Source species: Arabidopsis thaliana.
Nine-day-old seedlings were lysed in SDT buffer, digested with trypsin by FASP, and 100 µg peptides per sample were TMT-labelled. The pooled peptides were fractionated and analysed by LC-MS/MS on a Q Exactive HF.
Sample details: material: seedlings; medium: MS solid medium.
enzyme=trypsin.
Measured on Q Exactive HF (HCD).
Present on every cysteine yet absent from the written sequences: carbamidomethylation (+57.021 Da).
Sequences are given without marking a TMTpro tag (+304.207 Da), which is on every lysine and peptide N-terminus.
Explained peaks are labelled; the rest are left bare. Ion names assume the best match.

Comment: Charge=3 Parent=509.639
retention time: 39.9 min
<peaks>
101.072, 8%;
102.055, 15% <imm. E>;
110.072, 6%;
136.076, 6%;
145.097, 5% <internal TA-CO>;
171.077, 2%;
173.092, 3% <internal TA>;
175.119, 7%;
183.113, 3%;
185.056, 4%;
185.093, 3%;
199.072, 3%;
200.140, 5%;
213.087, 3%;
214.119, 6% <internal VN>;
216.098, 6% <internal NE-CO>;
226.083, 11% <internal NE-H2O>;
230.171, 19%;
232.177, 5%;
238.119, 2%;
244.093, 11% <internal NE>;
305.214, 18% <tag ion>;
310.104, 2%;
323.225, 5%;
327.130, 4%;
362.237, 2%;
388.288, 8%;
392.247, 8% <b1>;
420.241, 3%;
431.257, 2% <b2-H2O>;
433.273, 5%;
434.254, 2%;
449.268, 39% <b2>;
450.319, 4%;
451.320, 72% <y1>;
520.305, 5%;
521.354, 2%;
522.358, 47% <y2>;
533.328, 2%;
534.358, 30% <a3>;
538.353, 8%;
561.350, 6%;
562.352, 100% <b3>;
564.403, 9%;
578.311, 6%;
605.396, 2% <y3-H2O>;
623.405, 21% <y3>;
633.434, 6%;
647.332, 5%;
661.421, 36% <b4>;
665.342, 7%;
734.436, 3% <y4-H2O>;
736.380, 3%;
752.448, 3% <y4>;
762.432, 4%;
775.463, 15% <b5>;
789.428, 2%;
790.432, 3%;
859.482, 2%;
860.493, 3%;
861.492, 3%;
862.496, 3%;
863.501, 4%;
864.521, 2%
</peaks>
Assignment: SGLVNETAK (confidence 0.99)
Mods: only the fixed ones
Formula: C54[13C]14H117N13[15N]4O21
Calculated mass: 1525.8961 Da
Share of listed intensity explained: 69%